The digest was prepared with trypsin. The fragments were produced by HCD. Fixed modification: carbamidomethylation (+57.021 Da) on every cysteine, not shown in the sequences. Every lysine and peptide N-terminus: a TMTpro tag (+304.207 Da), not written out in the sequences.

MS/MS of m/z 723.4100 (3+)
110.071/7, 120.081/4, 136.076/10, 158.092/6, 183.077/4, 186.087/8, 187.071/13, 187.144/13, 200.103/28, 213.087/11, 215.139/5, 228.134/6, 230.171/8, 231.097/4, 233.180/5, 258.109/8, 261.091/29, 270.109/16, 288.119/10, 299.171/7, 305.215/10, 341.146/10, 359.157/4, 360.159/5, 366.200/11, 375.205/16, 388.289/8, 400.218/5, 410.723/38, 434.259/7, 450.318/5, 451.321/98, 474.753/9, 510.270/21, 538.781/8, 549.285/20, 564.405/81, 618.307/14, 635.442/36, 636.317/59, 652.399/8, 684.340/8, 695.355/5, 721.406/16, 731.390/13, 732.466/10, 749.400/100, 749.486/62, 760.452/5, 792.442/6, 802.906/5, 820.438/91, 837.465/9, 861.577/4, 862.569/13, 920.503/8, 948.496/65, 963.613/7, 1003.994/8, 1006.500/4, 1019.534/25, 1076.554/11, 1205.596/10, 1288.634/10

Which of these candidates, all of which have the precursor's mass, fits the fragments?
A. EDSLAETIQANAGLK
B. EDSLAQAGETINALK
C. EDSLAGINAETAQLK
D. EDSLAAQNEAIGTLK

Answer: B
Ion types: b and y; matched: 7 for A, 15 for B, 7 for C and 8 for D.

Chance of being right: 0.99
Peak identities: 749.400 = b4; 451.321 = y1; 820.438 = b5; 564.405 = y2; 948.496 = b6; 749.486 = y4; 636.317 = b3; 635.442 = y3; 200.103 = int. AQ; 1019.534 = b7; 549.285 = b2; 270.109 = int. GET-H2O; 721.406 = a4; 618.307 = b3-H2O; 862.569 = y5; 731.390 = b4-H2O; 187.071 = int. GE; 187.144 = int. TI-CO; 1076.554 = b8; 213.087 = int. ET-H2O; 1288.634 = b10-H2O; 1205.596 = b9; 288.119 = int. GET; 305.215 = intact tag; 920.503 = a6; 186.087 = int. NA; 258.109 = int. AGE; 434.259 = b1; 299.171 = int. INA; 963.613 = y6; 158.092 = int. NA-CO; 792.442 = a5; 228.134 = int. IN; 215.139 = int. TI; 400.218 = int. SLAQ; 359.157 = int. AGET; 231.097 = int. ET